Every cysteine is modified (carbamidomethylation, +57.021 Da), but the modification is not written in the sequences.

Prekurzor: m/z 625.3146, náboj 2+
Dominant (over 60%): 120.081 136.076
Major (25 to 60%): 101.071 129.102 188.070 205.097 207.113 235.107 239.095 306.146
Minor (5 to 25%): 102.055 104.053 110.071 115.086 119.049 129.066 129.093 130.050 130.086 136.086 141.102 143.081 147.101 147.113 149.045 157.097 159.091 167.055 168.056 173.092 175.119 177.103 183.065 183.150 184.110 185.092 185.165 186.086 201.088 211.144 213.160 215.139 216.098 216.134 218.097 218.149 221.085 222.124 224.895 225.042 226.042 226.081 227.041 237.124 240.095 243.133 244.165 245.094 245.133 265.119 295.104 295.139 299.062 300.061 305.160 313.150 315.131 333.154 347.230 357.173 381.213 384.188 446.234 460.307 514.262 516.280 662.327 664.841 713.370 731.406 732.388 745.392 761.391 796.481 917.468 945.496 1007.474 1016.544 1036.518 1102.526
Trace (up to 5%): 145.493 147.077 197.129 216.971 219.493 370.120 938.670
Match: FGQGESKPITW
Probability correct: 0.65
Alternatives: none
Peaks accounted for: 306.146 y2+, 516.280 y4+, 731.406 y6+, 917.468 y8+, 205.097 b2+, 333.154 b3+, 514.262 b10-H2O++, 177.103 a2+, 305.160 a3+, 101.071 imm. Q, 102.055 imm. E, 120.081 imm. F, 159.091 imm. W

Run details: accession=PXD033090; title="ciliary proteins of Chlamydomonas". The sample was sourced from Chlamydomonas reinhardtii. Experimental condition: strain: 21gr (CC-1690, mt+); genotype: wild type; material: cilia. Digestion was done with trypsin. Mass spectrometer Q Exactive HF, fragmentation HCD.